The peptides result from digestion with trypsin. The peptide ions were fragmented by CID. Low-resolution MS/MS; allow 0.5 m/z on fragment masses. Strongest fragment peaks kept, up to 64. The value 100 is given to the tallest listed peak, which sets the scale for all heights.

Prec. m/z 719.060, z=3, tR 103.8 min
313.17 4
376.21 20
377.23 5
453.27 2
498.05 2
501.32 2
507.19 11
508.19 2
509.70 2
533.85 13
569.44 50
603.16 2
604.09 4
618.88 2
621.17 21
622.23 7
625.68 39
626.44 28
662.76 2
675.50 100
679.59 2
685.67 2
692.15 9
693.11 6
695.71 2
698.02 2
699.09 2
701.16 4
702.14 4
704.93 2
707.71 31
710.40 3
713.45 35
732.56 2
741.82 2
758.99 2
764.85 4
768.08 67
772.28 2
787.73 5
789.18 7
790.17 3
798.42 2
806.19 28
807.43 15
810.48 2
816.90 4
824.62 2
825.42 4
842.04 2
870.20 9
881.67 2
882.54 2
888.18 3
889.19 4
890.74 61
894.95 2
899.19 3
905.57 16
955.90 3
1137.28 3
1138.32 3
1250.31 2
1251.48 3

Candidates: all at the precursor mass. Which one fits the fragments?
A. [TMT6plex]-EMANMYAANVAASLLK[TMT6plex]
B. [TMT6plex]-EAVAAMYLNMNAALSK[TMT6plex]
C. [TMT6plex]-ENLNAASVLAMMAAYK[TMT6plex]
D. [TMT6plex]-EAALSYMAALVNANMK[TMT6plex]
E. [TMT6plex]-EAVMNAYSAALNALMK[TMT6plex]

D

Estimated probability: 0.99
Annotated peaks:
y1 376.21
y1 isotope 377.23
b3 501.32
y2 507.19
y2 isotope 508.19
y7^2+ 509.70
b8^2+ 533.85
b9^2+ 569.44
y3-18 603.16
y3 621.17
y3 isotope 622.23
b10^2+ 625.68
b11^2+ 675.50
y4 692.15
b5 701.16
b12^2+ 732.56
b13^2+ 768.08
y5-17 789.18
y5-17 isotope 790.17
y5 806.19
b15^2+ 890.74
y15^2+ 899.19
y6 905.57
b9 1137.28